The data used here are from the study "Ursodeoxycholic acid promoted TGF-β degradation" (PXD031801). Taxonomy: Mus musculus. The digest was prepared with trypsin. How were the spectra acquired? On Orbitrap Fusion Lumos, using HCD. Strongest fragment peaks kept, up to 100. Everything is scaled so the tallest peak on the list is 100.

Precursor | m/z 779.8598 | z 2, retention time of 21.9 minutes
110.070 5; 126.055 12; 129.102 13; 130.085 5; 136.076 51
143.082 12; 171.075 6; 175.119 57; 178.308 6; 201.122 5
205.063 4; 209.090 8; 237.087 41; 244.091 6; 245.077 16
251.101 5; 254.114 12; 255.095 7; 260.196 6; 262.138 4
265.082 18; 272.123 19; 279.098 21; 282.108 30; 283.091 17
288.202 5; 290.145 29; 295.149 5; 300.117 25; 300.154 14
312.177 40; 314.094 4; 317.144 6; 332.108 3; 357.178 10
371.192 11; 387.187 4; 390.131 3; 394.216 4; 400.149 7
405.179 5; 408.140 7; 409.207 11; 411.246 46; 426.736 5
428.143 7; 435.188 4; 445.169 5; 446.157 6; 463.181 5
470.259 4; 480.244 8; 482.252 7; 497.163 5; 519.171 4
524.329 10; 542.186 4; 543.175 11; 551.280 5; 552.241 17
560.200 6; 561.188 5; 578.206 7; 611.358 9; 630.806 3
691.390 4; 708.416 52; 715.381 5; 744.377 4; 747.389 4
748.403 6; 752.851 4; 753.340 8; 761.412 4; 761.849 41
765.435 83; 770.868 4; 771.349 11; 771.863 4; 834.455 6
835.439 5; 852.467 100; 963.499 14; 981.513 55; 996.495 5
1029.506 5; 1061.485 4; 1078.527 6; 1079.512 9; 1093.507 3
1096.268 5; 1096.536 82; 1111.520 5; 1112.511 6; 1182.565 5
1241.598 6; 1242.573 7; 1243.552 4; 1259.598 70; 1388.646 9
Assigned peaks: imm. H = 110.070 | imm. Y = 136.076 | a1+ = 143.082 | b1+ = 171.075 | y1+ = 175.119 | internal-SI = 201.122 | internal-DE = 245.077 | internal-YD-CO = 251.101 | a2+ = 272.123 | internal-YD = 279.098 | b2-H2O+ = 282.108 | b2-NH3+ = 283.091 | y2-NH3+ = 295.149 | b2+ = 300.117 | y2+ = 312.177 | internal-DES = 332.108 | internal-EYD-H2O = 390.131 | y3-NH3+ = 394.216 | internal-EYD = 408.140 | y3+ = 411.246 | y8++ = 426.736 | a3+ = 435.188 | b3-H2O+ = 445.169 | b3-NH3+ = 446.157 | b3+ = 463.181 | y9-H2O++ = 482.252 | y4+ = 524.329 | b4-H2O+ = 560.200 | b4-NH3+ = 561.188 | b4+ = 578.206 | y5+ = 611.358 | y6-NH3+ = 691.390 | y6+ = 708.416 | y7-NH3+ = 748.403 | y7+ = 765.435 | p-NH3++ = 771.349 | y8-H2O+ = 834.455 | y8-NH3+ = 835.439 | y8+ = 852.467 | y9-H2O+ = 963.499 | y9+ = 981.513 | y10-H2O+ = 1078.527 | y10-NH3+ = 1079.512 | y10+ = 1096.536 | y11-H2O+ = 1241.598 | y11-NH3+ = 1242.573 | y11+ = 1259.598 | y12+ = 1388.646
Best candidate: [Acetyl]-QEYDESGPSIVHR
Confidence: 0.75
Not ruled out: none close